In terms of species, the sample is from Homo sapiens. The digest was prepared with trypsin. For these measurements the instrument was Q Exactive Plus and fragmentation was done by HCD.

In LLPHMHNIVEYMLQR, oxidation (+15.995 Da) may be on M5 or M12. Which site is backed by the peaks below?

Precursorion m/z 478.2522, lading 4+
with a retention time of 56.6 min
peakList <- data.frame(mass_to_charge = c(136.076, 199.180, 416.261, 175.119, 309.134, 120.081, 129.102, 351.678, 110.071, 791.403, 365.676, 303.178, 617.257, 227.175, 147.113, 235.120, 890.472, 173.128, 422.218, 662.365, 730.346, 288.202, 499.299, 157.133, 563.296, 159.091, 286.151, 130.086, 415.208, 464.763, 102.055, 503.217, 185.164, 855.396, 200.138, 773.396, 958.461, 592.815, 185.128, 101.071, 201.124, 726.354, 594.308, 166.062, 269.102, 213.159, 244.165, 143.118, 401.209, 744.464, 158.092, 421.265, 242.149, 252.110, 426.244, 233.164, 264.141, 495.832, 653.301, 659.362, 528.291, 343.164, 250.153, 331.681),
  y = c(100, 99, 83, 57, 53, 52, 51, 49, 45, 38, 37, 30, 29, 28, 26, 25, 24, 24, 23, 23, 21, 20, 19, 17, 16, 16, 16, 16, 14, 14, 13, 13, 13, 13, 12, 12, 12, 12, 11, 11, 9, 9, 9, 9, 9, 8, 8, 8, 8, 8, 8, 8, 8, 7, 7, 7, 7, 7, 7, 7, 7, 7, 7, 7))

The site that agrees with b7++ at 422.218, y4+ at 563.296 and y6+ at 855.396 is M12 and not M5. The site turns out to be M12: LLPHMHNIVEYM[+15.9949]LQR.

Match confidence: 0.99
Peaks accounted for: 175.119 (y1+); 303.178 (y2+); 416.261 (y3+); 563.296 (y4+); 726.354 (y5+); 855.396 (y6+); 227.175 (b2+); 422.218 (b7++); 528.291 (b9++); 592.815 (b10++); 158.092 (y1-NH3+); 286.151 (y2-NH3+); 499.299 (y4-CH4SO+); 662.365 (y5-CH4SO+); 791.403 (y6-CH4SO+); 890.472 (y7-CH4SO+); 199.180 (a2+); 503.217 (int(PHMH)); 617.257 (int(PHMHN)); 730.346 (int(PHMHNI)); 101.071 (imm Q); 102.055 (imm E); 110.071 (imm H); 136.076 (imm Y)